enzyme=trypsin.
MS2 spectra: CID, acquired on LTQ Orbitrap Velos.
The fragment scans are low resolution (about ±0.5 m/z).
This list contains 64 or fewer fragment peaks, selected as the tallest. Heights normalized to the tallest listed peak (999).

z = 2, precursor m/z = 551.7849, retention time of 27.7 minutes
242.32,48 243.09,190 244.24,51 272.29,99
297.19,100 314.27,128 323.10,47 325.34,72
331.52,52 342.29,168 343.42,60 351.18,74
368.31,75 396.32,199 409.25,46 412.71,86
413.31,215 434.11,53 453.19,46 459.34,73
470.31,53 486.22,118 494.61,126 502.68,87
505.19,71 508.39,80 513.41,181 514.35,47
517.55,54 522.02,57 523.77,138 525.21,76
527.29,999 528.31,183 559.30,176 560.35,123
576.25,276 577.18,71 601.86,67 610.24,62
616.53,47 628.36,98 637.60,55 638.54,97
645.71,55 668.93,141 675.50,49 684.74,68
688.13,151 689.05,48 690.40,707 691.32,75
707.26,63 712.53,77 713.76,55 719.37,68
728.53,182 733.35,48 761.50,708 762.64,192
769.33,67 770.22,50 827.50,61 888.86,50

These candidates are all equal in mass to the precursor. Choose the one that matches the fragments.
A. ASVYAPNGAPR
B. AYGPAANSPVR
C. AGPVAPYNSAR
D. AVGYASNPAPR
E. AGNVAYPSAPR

Answer: E
Counting the matched b and y ions gives 3 for A, 1 for B, 5 for C, 3 for D and 9 for E.

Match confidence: 99%
Assigned peaks: 272.29 y2, 527.29 y5, 690.40 y6, 761.50 y7, 243.09 b3, 342.29 b4, 413.31 b5, 576.25 b6, 396.32 b5-NH3, 559.30 b6-NH3, 314.27 a4, 528.31 y5 13C, 577.18 b6 13C, 691.32 y6 13C, 762.64 y7 13C